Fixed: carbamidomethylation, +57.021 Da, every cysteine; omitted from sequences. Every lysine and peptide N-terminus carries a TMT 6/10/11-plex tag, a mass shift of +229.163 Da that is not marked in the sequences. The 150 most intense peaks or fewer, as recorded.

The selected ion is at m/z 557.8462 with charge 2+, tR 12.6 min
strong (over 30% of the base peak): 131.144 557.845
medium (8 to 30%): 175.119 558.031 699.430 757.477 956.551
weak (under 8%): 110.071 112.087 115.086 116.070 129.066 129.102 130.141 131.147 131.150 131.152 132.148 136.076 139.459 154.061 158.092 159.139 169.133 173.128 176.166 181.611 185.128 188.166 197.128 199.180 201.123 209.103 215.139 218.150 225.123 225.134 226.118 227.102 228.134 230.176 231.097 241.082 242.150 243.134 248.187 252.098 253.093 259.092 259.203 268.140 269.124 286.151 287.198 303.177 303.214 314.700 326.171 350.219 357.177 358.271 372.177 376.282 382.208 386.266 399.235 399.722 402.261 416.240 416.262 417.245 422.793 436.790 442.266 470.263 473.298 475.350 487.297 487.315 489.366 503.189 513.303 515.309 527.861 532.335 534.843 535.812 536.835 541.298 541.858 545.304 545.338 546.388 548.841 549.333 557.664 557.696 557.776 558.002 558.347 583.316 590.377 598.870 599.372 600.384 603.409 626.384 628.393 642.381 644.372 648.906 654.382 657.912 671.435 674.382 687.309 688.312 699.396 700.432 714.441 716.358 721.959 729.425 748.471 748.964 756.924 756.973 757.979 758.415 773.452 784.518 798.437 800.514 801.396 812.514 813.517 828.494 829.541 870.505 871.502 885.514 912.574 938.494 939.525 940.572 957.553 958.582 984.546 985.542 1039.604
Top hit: GVELAIQR [secure, 99%]
Molecular formula: C46[13C]4H88N13[15N]O14
Mass error: +6.2 ppm
Matched intensity: 63%
Cleavages seen: 7 of 7
From protein: Mannonate dehydratase (uxuA, Q8XEG9)
Position in protein: 382-389
Protein's organism: Escherichia coli
Neutral mass: 1113.678 Da
Order taken from the database: none
Fragment annotation:
112.09  immonium R-NH3
130.14  tag reporter
131.14  tag reporter
131.15  tag reporter
131.15  tag reporter
131.15  tag reporter
158.09  y1-NH3
175.12  y1
286.15  y2-NH3
303.18  y2
358.27  a2
386.27  b2
399.24  y3-NH3
416.26  y3
487.30  y4
487.32  a3
515.31  b3
548.84  parent-H2O^2
549.33  parent-NH3^2
557.85  parent^2
558.35  parent^2 M+1
600.38  y5
628.39  b4
699.43  b5
700.43  b5 M+1
729.43  y6
784.52  a6
812.51  b6
813.52  b6 M+1
828.49  y7
912.57  a7
940.57  b7

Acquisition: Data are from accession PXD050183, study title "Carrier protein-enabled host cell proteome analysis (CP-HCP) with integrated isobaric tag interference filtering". Derived from Escherichia coli. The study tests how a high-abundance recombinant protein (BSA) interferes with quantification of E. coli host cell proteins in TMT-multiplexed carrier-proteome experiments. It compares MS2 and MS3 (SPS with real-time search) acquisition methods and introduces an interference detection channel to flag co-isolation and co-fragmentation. Sample details: strain: DH5-alpha; material: cell lysate digest; medium: LB broth. Cleavage enzyme: trypsin. MS/MS on Orbitrap Fusion, fragmentation by HCD.